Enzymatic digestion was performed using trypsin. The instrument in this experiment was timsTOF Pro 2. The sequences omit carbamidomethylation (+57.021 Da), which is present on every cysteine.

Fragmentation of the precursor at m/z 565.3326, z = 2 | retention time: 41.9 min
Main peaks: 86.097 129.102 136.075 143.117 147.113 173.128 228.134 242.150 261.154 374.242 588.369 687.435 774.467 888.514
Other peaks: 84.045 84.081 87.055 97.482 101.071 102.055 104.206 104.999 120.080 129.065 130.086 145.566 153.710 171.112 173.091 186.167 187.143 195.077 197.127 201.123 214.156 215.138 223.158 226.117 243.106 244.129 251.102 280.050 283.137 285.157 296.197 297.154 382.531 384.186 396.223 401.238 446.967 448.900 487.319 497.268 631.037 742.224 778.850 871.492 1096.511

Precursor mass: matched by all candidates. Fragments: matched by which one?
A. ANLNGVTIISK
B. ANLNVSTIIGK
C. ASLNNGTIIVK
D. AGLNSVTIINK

The answer is D. Count the b and y ions that match: 1 for A, 1 for B, 1 for C and 10 for D.

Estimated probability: 0.99
Peak annotations:
84.08: immonium K-NH3
86.10: immonium L/I
87.06: immonium N
101.07: a2+
129.07: b2+
129.10: y1-H2O+
130.09: y1-NH3+
143.12: int GL-CO
147.11: y1+
171.11: int GL
173.13: int VT-CO
187.14: int TI-CO
197.13: int TI-H2O
201.12: int VT
214.16: a3+
215.14: int TI
228.13: int LN
242.15: b3+
244.13: y2-NH3+
261.15: y2+
285.16: int GLN
374.24: y3+
401.24: int SVTI
487.32: y4+
588.37: y5+
687.44: y6+
774.47: y7+
871.49: y8-NH3+
888.51: y8+